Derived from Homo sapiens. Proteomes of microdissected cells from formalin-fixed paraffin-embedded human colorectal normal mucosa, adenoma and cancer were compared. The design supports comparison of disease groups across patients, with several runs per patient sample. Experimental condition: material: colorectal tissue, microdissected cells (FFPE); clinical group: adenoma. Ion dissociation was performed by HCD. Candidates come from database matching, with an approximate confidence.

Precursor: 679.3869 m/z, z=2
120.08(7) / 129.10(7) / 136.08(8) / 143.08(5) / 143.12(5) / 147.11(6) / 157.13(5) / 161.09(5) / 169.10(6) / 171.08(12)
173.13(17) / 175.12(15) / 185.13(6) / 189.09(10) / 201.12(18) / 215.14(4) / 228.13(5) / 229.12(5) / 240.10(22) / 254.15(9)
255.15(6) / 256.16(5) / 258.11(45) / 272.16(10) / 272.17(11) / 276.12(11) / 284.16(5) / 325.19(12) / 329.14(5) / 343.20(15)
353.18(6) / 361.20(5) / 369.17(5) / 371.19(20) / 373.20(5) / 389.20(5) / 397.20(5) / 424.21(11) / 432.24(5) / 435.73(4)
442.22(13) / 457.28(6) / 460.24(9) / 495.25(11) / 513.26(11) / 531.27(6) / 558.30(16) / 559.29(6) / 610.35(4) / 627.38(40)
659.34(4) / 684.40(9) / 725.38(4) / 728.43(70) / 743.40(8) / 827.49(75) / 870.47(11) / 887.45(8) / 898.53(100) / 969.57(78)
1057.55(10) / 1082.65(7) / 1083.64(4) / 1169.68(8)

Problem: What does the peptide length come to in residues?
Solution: Peptide length = 13 residues.

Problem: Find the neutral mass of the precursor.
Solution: Result 1356.759 Da; calc: (m/z − 1.00728) × 2.

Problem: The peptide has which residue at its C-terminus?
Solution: Arginine (R).

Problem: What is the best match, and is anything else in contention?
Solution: STSLAAVTPIIER
Confidence: 0.99

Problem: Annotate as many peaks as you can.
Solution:
175.12 y1
627.38 y5
728.43 y6
827.49 y7
898.53 y8
969.57 y9
1082.65 y10
1169.68 y11
189.09 b2
276.12 b3
389.20 b4
460.24 b5
531.27 b6
610.35 y5-NH3
171.08 b2-H2O
258.11 b3-H2O
371.19 b4-H2O
442.22 b5-H2O
513.26 b6-H2O
161.09 a2
432.24 a5
143.08 internal AA
157.13 internal LA-CO
173.13 internal SL-CO
185.13 internal LA
201.12 internal SL
254.15 internal SLA-H2O
256.16 internal LAA
272.16 internal SLA
343.20 internal SLAA
373.20 internal TSLA

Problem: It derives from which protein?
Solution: Ufm1-specific protease 2 (UFSP2, Q9NUQ7), residues 124 to 136.

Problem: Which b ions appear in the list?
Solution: b2, b3, b4, b5 and b6.

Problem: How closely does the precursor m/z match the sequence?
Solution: We calculate m/z 679.3879, so the error is -1.5 ppm.